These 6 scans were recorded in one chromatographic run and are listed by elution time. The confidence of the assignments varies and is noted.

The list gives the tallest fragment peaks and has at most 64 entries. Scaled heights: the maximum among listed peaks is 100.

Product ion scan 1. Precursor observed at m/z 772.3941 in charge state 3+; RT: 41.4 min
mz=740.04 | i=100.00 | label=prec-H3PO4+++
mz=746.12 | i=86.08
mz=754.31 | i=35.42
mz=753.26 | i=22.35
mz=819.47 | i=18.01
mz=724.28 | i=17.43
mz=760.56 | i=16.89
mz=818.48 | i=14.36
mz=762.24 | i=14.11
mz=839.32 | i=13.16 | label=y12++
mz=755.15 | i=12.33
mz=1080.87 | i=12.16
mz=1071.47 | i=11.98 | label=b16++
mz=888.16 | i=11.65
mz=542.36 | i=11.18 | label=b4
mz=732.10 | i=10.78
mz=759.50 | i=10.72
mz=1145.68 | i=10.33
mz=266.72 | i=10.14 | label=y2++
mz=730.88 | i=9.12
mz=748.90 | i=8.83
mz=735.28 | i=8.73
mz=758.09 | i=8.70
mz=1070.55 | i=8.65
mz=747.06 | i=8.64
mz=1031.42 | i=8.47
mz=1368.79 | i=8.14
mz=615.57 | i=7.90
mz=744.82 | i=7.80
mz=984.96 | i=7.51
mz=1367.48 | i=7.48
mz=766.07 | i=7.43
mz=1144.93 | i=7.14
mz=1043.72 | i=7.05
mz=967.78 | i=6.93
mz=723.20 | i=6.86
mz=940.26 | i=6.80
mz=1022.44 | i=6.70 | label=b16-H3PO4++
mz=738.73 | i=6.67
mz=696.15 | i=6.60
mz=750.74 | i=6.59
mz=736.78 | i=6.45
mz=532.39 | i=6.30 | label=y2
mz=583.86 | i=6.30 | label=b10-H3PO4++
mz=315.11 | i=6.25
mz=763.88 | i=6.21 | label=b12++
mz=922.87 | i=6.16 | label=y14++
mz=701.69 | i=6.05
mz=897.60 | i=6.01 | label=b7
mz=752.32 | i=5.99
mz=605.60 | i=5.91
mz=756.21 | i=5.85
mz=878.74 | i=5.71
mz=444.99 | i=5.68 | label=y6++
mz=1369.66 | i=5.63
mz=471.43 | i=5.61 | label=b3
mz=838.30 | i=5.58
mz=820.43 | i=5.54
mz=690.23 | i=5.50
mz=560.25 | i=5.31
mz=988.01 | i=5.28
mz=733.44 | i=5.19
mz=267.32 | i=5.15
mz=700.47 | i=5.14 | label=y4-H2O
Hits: {"[TMT6plex]-LGAAPEEES[Phospho]AYVAGEK[TMT6plex]R": "fair", "[TMT6plex]-LGAAPEEESAY[Phospho]VAGEK[TMT6plex]R": "speculative"}
Localization is not certain.
Protein's organism: Homo sapiens

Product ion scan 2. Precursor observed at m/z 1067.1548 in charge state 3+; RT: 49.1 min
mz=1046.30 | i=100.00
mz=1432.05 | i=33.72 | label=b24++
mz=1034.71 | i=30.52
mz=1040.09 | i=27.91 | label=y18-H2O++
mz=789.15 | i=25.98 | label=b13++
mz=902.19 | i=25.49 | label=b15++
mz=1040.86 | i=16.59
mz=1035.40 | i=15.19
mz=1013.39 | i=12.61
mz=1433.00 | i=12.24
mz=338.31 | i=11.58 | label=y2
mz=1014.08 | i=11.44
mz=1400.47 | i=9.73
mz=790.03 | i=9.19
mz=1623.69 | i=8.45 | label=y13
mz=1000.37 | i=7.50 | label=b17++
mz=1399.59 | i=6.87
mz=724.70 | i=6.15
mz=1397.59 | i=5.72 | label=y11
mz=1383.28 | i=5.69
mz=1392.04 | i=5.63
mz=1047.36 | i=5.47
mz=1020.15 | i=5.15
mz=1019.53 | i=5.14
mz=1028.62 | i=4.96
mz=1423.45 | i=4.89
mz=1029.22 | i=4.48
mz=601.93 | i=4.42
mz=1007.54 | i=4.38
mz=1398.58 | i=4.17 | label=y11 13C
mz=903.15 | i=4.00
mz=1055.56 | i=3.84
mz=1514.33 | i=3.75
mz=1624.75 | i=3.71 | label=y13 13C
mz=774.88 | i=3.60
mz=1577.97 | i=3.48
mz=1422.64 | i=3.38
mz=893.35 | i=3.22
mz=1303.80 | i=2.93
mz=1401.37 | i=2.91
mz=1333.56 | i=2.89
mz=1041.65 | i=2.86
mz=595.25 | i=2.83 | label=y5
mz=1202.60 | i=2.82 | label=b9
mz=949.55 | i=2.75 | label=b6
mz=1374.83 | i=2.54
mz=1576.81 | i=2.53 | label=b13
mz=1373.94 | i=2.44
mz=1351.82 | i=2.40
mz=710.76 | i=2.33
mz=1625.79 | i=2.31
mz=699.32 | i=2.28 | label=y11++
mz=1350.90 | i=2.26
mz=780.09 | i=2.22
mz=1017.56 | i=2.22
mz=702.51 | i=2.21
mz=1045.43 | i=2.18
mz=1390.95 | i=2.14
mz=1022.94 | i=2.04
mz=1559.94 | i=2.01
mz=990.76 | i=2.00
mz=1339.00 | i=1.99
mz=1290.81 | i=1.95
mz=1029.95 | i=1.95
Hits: {"[TMT6plex]-AELSYRGPVSGTEPEPVY[Phospho]SM[Oxidation]EAADYR": "good"}
Modified residues: a TMT 6/10/11-plex tag on the N-terminus, phosphorylation on Y18 and oxidation on M20
Formula: C133[13C]4H209N33[15N]O50PS
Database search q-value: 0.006
Protein's organism: Homo sapiens

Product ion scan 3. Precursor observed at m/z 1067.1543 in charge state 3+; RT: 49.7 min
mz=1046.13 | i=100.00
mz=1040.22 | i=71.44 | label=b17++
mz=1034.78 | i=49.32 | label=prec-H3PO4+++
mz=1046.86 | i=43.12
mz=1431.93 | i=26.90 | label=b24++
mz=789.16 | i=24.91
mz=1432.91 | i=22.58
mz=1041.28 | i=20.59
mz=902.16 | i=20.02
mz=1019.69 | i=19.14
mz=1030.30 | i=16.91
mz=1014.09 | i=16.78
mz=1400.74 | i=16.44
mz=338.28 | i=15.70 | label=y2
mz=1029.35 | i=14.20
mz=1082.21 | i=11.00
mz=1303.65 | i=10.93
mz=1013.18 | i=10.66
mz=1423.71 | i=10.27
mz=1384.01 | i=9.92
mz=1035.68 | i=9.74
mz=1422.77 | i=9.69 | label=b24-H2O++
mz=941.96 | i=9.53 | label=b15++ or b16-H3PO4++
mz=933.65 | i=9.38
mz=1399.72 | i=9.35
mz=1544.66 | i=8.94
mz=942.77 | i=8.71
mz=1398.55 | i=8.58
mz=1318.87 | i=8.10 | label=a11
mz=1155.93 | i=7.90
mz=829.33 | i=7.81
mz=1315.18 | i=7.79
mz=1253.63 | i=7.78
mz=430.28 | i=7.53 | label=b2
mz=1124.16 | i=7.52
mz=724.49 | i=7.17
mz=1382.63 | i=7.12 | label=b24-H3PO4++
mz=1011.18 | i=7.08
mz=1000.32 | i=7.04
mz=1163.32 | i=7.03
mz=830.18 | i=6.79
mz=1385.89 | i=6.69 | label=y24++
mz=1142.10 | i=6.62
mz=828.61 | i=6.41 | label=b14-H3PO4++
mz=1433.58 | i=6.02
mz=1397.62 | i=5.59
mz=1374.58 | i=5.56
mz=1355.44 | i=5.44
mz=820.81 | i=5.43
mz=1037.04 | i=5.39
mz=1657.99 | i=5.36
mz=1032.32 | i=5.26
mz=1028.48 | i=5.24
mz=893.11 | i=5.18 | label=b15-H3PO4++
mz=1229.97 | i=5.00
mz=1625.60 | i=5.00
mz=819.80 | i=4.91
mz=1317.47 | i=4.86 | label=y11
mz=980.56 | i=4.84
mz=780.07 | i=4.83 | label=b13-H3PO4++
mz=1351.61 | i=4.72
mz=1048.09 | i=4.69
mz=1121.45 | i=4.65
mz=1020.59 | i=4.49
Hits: {"[TMT6plex]-AELSYRGPVSGT[Phospho]EPEPVYSM[Oxidation]EAADYR": "tentative", "[TMT6plex]-AELSYRGPVS[Phospho]GTEPEPVYSM[Oxidation]EAADYR": "speculative", "[TMT6plex]-AELS[Phospho]YRGPVSGTEPEPVYSM[Oxidation]EAADYR": "speculative", "[TMT6plex]-AELSY[Phospho]RGPVSGTEPEPVYSM[Oxidation]EAADYR": "speculative"}
Localization is not certain.

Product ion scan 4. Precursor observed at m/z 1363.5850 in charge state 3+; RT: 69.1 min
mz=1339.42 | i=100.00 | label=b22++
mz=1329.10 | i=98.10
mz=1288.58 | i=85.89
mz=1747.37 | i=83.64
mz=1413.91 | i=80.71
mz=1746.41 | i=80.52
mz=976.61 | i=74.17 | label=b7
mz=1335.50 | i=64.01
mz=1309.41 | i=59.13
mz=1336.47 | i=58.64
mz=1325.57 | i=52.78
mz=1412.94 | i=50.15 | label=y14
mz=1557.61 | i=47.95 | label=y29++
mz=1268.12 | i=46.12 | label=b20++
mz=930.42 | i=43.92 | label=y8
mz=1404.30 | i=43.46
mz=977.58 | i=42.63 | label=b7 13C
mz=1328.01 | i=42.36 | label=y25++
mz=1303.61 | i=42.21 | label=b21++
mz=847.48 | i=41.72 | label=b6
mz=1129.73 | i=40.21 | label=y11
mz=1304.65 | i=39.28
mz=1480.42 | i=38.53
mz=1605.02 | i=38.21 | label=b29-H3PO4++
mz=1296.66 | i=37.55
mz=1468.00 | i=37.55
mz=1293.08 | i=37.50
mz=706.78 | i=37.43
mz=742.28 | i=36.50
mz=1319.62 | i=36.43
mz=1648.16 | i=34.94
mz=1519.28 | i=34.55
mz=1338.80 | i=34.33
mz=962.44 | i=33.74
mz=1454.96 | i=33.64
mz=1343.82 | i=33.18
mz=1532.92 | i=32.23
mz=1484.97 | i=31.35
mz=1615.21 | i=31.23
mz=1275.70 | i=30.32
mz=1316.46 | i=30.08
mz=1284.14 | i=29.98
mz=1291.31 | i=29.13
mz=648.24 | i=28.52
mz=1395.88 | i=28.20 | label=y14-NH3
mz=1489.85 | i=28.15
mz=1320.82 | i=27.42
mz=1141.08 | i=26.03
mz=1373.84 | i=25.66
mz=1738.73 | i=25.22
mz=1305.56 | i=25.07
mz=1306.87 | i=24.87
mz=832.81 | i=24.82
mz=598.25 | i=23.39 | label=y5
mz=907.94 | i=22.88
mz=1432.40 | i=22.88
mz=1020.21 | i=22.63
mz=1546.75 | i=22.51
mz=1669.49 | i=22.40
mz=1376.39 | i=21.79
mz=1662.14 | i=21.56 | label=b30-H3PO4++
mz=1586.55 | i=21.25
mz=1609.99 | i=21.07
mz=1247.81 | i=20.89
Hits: {"[TMT6plex]-GVNFAEEPM[Oxidation]QSDS[Phospho]EDGEEEEAAPADAGAFNAPVINR": "tentative", "[TMT6plex]-GVNFAEEPM[Oxidation]QS[Phospho]DSEDGEEEEAAPADAGAFNAPVINR": "tentative"}
Localization is not certain.
Protein's organism: Homo sapiens

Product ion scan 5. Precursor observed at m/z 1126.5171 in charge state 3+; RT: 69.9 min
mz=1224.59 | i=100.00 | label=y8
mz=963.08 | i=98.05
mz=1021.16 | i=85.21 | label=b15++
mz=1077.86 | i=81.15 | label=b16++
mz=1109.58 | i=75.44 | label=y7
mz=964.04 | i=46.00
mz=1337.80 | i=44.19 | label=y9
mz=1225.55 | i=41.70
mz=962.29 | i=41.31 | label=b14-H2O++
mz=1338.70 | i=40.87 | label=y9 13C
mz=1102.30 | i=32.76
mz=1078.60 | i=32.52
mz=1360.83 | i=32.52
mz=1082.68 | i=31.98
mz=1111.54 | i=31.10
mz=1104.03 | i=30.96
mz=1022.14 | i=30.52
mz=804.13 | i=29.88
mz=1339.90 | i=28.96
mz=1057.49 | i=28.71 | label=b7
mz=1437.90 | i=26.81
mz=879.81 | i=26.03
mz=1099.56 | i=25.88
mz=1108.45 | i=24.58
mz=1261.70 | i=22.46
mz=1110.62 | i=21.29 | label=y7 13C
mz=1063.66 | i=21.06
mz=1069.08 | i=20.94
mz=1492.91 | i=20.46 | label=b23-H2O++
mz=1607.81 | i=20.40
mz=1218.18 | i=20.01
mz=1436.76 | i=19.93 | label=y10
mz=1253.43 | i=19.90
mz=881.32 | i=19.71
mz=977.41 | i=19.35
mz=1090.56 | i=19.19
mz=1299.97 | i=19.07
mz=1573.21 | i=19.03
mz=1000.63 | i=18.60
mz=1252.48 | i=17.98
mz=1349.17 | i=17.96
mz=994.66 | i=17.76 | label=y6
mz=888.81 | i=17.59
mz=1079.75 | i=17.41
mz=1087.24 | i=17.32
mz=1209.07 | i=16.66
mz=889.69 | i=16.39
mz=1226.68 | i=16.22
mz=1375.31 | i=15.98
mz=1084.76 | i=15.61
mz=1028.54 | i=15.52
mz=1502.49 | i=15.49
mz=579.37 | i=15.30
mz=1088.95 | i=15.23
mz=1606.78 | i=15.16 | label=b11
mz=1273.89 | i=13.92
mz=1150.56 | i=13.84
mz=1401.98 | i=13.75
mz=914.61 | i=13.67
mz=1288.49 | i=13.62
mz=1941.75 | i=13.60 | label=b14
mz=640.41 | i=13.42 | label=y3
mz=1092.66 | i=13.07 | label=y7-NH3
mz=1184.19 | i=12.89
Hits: {"[TMT6plex]-SVY[Phospho]DGPEQEEYSTFVIDDPQETYK[TMT6plex]": "tentative", "[TMT6plex]-SVYDGPEQEEY[Phospho]STFVIDDPQETYK[TMT6plex]": "speculative"}
Localization is not certain.
Protein's organism: Homo sapiens

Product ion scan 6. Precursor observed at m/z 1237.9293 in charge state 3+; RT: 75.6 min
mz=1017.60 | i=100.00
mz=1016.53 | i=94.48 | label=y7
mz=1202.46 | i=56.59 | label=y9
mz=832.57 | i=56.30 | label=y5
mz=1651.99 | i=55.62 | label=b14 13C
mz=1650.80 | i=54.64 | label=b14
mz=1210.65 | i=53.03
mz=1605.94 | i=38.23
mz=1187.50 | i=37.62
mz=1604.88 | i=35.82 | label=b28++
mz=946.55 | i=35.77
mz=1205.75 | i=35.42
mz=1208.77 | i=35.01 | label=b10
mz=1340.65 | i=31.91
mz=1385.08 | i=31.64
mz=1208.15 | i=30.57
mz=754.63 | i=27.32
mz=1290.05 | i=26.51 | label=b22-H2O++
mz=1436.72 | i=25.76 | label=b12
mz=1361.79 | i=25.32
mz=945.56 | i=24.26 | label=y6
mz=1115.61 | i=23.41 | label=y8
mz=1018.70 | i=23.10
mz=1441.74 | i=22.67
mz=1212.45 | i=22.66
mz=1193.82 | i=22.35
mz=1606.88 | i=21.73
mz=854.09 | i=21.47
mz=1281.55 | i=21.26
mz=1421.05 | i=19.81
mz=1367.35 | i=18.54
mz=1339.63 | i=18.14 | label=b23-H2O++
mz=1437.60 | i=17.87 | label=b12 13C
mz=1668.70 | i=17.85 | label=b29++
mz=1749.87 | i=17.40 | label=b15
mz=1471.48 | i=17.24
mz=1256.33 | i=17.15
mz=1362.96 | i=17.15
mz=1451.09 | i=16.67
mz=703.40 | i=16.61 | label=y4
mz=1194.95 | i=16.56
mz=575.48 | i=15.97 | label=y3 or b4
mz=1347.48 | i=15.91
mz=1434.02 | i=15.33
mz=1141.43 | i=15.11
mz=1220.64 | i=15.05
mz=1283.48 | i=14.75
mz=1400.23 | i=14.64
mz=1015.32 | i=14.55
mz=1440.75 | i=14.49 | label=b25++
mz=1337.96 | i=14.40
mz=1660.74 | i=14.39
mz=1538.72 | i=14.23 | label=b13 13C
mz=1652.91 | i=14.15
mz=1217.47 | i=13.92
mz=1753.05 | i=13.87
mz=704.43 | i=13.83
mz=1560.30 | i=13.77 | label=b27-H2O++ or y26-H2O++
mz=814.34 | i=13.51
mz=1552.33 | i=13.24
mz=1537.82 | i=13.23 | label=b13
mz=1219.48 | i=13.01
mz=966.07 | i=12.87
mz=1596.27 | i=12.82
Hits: {"[TMT6plex]-GSNSGM[Oxidation]DSNIDLTIVEDEEEESVALEQAQK[TMT6plex]": "good"}
Modified residues: a TMT 6/10/11-plex tag on the N-terminus, oxidation on M6 and a TMT 6/10/11-plex tag on K30
Formula: C147[13C]8H253N37[15N]2O63S
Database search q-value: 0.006
Protein's organism: Homo sapiens

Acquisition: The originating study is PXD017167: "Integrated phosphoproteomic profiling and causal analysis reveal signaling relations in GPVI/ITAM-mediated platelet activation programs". Sample species: Homo sapiens. Platelet lysis in deoxycholate, trypsin digestion, anti-pTyr immunoaffinity enrichment then TiO2 phosphopeptide enrichment, TMT 10-plex labeling, 2D reversed-phase LC-MS/MS (SPS-MS3) on Orbitrap Fusion. The enzyme used for digestion was trypsin. How were the spectra acquired? On Orbitrap Fusion ETD, using CID. Fragment m/z values are accurate only to about 0.5.